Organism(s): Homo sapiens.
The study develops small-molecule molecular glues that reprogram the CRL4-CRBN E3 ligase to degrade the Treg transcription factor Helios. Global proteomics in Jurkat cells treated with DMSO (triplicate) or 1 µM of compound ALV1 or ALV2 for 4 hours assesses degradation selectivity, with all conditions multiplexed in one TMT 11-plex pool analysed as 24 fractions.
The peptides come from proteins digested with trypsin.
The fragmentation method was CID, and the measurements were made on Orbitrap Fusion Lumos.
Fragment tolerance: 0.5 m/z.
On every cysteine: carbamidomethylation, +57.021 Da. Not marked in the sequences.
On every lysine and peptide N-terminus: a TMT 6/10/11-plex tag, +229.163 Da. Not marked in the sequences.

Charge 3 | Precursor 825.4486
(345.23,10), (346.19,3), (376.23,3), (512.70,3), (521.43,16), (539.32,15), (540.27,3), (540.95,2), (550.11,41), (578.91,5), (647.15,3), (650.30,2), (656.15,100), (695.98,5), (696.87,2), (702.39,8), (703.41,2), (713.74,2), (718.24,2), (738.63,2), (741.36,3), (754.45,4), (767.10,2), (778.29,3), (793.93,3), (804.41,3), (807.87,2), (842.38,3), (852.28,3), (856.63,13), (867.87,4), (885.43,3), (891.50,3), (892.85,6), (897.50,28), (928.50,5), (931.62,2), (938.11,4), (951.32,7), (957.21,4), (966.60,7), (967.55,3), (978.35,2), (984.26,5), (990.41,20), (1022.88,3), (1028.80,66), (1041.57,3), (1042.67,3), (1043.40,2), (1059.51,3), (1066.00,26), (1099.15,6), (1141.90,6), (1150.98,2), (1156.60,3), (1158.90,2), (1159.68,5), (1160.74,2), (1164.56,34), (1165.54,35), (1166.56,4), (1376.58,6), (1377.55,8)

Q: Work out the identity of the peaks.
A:
656.15 y10++
550.11 y8++
1164.56 b8
1066.00 b15++
521.43 b2
345.23 y3
1376.58 b10
891.50 b5
778.29 b4
741.36 y7
650.30 b3

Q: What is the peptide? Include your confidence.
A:
1. QYEQISADPDKPLADGIR [confident]

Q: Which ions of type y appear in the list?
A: y3, y7, y8 and y10.

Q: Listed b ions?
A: b2, b3, b4, b5, b8, b10 and b15.

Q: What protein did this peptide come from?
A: Transcription elongation factor SPT6 (SUPT6H, Q7KZ85), residues 424 to 441.

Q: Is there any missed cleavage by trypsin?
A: There are none.